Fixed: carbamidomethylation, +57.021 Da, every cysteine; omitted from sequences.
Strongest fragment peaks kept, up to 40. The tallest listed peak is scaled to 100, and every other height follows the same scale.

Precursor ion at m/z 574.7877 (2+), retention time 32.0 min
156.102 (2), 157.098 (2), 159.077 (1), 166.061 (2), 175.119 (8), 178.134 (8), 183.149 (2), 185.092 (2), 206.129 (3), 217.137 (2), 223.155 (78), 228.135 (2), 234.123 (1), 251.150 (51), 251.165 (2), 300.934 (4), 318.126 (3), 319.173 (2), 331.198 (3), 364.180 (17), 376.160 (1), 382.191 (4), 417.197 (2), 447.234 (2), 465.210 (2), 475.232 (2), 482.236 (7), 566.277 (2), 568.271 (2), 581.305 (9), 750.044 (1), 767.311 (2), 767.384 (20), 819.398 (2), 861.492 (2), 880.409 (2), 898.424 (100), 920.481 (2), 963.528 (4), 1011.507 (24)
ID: HIMWVYSGR, confident
Modified residues: none
Elemental formula: C53H77N15O12S
Calculated mass: 1147.5597 Da
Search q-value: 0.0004
Measured neutral mass: 1147.561 Da
Ion assignments:
156.102 2 ?
157.098 2 ?
159.077 1 ?
166.061 2 ?
175.119 8 y1
178.134 8 ?
183.149 2 ?
185.092 2 ?
206.129 3 ?
217.137 2 ?
223.155 78 a2
228.135 2 ?
234.123 1 ?
251.150 51 b2
251.165 2 ?
300.934 4 ?
318.126 3 int(MW)
319.173 2 y3
331.198 3 ?
364.180 17 b3-H2O
376.160 1 ?
382.191 4 b3
417.197 2 int(MWV)
447.234 2 ?
465.210 2 y4-NH3
475.232 2 ?
482.236 7 y4
566.277 2 prec-NH3^2
568.271 2 b4
581.305 9 y5
750.044 1 ?
767.311 2 ?
767.384 20 y6
819.398 2 ?
861.492 2 ?
880.409 2 y7-H2O
898.424 100 y7
920.481 2 ?
963.528 4 ?
1011.507 24 y8

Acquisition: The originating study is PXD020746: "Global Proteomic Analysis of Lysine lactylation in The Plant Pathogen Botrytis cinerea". Experimental condition: organism: Botrytis cinerea; strain: B05.10; material: mycelium; genotype: wild type; medium: YEPD; extract: anti-lactyllysine enriched tryptic peptides. Protein digestion was performed with trypsin. The peptide ions were fragmented by HCD; the mass spectrometer was Q Exactive HF.